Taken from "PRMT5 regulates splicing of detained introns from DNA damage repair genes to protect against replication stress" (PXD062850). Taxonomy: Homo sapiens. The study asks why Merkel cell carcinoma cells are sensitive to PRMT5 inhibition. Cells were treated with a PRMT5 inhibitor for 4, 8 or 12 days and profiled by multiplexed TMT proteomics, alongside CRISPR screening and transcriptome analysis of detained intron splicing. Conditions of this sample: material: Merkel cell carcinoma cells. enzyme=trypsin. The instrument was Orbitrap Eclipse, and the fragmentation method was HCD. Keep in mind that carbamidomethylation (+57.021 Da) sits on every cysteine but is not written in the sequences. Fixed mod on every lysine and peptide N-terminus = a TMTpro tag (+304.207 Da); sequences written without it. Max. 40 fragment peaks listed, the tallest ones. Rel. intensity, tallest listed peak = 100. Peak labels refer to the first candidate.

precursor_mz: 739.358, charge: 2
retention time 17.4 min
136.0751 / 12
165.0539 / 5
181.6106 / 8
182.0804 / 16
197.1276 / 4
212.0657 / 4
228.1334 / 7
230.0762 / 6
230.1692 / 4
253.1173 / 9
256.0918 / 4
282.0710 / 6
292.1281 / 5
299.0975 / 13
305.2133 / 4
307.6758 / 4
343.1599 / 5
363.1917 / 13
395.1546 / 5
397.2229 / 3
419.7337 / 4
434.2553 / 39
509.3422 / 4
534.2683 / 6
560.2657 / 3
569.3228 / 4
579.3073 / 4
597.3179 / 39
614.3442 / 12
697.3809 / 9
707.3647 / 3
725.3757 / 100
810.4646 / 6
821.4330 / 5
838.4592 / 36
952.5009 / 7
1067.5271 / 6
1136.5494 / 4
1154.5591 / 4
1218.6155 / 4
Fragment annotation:
  182.0804 y1
  253.1173 y2
  434.2553 b1
  597.3179 b2
  725.3757 b3
  838.4592 b4
  952.5009 b5
  1067.5271 b6
  1154.5591 b7
  579.3073 b2-18
  707.3647 b3-18
  821.4330 b4-17
  1136.5494 b7-18
  569.3228 a2
  697.3809 a3
  810.4646 a4
  228.1334 LN internal
  230.0762 ND internal
  292.1281 YQ internal
  343.1599 LND internal
  136.0751 imm. Y
  305.2133 whole tag
Top candidate: EYQLNDSAAY (99%)
Elemental formula: C59[13C]7H97N13[15N]2O23
Intensity explained: 76%
Observed mass: 1476.701 Da
Cleavage: one end was not made by the enzyme
Stretches of unproven order: none